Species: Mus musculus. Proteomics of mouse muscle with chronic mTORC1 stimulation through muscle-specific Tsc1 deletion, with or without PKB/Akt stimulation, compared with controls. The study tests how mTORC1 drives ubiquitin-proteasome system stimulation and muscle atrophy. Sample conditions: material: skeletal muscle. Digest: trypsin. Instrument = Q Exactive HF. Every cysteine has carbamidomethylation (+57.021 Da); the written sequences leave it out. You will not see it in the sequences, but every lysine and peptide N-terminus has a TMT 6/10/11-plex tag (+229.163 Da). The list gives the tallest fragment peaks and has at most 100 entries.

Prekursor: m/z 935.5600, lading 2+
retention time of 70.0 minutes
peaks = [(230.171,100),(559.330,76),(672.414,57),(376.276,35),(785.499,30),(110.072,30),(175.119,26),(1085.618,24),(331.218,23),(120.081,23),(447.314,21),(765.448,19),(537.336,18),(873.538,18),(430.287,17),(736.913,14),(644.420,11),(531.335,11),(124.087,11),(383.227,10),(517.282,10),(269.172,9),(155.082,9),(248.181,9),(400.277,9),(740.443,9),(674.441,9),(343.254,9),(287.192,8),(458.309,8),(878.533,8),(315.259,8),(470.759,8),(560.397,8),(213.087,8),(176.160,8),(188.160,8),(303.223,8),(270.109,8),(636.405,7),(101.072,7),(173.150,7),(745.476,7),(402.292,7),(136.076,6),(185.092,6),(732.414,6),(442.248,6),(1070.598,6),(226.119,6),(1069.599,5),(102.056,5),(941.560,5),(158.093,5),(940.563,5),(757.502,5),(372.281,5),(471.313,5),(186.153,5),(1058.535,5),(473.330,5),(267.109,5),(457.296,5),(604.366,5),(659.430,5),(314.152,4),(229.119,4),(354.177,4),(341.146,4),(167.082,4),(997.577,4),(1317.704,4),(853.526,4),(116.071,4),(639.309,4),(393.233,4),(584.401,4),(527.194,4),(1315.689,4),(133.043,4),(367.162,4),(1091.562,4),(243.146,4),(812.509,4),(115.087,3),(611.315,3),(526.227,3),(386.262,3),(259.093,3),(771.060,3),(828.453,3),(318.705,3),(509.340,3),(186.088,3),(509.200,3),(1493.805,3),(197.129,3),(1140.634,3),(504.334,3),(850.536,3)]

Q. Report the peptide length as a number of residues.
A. It has 14 residues.

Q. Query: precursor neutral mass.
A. With 1.00728 as the proton mass, (m/z − 1.00728) × 2 = 1869.105 Da.

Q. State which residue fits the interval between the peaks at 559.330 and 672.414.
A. For a gap of 113.084, the match is leucine or isoleucine (L/I), with residue mass 113.084.

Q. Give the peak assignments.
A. 102.056 E immonium; 230.171 intact tag; 270.109 int. PDG; 303.223 a1; 331.218 b1; 341.146 int. PDGA; 376.276 y1; 402.292 a2; 430.287 b2; 447.314 y2; 526.227 int. PDGAAN; 531.335 a3; 559.330 b3; 560.397 y3; 644.420 a4; 672.414 b4; 674.441 y4; 745.476 y5; 757.502 a5; 785.499 b5; 873.538 y7; 997.577 b7; 1085.618 y9

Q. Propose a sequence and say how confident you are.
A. TVELLPDGAANLAK
ID confidence: confident, 99%

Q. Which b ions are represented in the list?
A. b1, b2, b3, b4, b5 and b7.

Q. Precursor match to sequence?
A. Against the calculated m/z of 935.5561, the error is +4.1 ppm.

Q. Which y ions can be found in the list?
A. y1, y2, y3, y4, y5, y7 and y9.